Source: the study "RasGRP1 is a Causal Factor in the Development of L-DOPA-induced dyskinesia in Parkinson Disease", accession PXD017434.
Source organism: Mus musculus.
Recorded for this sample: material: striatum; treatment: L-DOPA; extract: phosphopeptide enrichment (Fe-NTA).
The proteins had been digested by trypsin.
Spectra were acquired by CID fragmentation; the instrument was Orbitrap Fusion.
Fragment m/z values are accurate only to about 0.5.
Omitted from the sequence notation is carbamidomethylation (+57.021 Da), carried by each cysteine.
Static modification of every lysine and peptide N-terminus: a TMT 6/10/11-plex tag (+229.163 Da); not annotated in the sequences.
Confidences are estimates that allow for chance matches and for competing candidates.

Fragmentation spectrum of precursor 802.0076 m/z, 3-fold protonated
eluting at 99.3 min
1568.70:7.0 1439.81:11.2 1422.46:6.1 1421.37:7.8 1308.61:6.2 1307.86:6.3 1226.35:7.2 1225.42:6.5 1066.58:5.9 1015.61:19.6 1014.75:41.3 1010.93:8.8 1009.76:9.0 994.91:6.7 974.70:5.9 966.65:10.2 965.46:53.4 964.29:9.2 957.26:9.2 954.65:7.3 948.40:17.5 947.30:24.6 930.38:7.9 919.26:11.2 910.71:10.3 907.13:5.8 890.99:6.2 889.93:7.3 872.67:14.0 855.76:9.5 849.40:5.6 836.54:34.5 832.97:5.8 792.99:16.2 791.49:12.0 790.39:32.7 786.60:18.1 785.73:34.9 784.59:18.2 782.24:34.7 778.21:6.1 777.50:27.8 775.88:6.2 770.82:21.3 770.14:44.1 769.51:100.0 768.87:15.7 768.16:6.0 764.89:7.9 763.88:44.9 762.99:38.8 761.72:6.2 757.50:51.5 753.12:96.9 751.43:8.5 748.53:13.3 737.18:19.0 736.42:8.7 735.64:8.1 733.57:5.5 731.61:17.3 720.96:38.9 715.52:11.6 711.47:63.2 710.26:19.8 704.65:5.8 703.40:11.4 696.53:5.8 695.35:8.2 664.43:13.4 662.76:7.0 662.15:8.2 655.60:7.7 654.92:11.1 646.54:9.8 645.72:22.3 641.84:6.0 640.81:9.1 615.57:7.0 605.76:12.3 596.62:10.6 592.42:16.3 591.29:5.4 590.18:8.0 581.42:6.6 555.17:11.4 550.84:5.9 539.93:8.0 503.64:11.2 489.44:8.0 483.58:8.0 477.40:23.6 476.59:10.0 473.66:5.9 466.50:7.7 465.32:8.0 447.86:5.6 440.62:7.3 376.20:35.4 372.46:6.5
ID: ESSES[Phospho]TNT[Phospho]TIEDEDTK, probability 10%; else ES[Phospho]S[Phospho]ESTNTTIEDEDTK, probability 10%; else ES[Phospho]SES[Phospho]TNTTIEDEDTK, probability 10%; else ES[Phospho]SESTNT[Phospho]TIEDEDTK, probability 10%
The site of the modification is ambiguous.
Precursor neutral mass: 2403.001 Da
What each peak is (first sequence):
769.51 precursor-H3PO4+++
711.47 b10-H2O++
965.46 y6
1014.75 b15++
376.20 y1
836.54 y5
477.40 y2
592.42 y3
703.40 y4-H2O
654.92 b9-H2O++
966.65 y6 isotope
964.29 b14++
662.15 b4
539.93 y7++
930.38 b6
1568.70 b11
1225.42 b8
775.88 b11-H2O++
974.70 y15-H3PO4++
907.13 b13++